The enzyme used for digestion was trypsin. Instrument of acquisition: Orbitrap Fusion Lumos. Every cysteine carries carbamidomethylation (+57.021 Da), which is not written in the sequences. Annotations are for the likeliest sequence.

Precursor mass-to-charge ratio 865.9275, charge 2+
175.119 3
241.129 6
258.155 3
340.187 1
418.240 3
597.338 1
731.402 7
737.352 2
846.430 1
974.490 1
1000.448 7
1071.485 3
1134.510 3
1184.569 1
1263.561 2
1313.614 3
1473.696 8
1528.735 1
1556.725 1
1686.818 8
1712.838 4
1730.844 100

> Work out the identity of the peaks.
175.12 y_1, 418.24 y_4, 731.40 y_7, 846.43 y_8, 974.49 y_9, 1134.51 y_10, 1263.56 y_11, 1473.70 y_13, 737.35 y_13^2, 258.16 b_2, 597.34 b_5, 1000.45 b_8, 1071.49 b_9, 1184.57 b_10, 1313.61 b_11, 1556.73 b_14, 241.13 b_2-17, 1528.74 a_14, 1730.84 precursor, 340.19 internal PLE

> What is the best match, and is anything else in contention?
TRPLECQDALETAAR (99%)